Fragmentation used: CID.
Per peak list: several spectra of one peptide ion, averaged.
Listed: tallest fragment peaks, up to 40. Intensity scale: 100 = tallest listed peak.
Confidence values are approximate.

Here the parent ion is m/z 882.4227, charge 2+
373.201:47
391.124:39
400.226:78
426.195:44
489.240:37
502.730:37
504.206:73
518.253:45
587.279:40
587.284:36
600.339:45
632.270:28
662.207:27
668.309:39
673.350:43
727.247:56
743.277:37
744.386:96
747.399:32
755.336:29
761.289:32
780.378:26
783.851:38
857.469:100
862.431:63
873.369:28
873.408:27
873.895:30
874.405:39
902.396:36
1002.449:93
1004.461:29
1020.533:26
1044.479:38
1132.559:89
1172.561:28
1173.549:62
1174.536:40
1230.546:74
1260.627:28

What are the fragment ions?
y3 400.226, y5 600.339, y6 747.399, y7 862.431, y10 1132.559, y11 1260.627, b3 391.124, b4 504.206, b5 632.270, b8 902.396, a8 874.405, parent-H2O 2+ 873.408, parent-NH3 2+ 873.895

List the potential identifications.
NM[+15.9949]ELQGNVDFSLPQR (confidence 99%)

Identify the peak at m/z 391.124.
At m/z 391.124: b3, corresponding to the first 3 residues (NME), charge 1+.

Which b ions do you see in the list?
b3, b4, b5 and b8.

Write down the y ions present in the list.
y3, y5, y6, y7, y10 and y11.